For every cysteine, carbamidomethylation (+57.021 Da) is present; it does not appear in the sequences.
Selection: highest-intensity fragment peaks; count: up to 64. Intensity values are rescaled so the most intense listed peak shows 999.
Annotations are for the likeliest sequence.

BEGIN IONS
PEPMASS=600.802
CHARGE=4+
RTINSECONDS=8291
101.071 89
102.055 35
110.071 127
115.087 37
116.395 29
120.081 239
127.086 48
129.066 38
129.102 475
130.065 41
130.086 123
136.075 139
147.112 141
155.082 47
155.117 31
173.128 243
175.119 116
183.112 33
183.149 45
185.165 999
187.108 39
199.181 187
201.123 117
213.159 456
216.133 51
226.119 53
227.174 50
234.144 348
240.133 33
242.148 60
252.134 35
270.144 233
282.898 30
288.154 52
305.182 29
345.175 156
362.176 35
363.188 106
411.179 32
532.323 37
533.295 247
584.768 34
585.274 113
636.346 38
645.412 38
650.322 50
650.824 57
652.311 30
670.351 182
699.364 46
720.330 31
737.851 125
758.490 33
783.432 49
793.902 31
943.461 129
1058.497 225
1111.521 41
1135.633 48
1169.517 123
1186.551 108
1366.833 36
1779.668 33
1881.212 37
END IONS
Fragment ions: y1 147.112, y2 234.144, y3 363.188, y5 533.295, y6 670.351, y7 783.432, y8 943.461, y9 1058.497, y10 1186.551, y11 2+ 650.322, y14 2+ 793.902, y1-H2O 129.102, y1-NH3 130.086, y2-H2O 216.133, y3-H2O 345.175, y10-NH3 1169.517, y10-H2O 2+ 584.768, y10-NH3 2+ 585.274, internal ISS-H2O 270.144, internal ISS 288.154, internal CLH 411.179, imm. Q 101.071, imm. E 102.055, imm. H 110.071, y11 2+ 13C 650.824
Proposed peptide: [Acetyl]-DRCKVLISSLQDCLHGIESK (high)
Molecular formula: C100H170N30O34S2
Source protein: Cleavage and polyadenylation specificity factor subunit 6 (CPSF6, Q16630)
Protein positions: 464-483
Taxon: Homo sapiens
Precursor neutral mass: 2399.179 Da
Order not shown by the fragments: D1-L6, I7-S9, G16-I17

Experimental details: Derived from Homo sapiens. Conditions of this sample: material: fibroblast cells; treatment: interleukin 1-beta; extract: nuclear protein fraction; method: data-dependent LC-MS/MS, Q Exactive, label-free. Precursor fragmentation: HCD.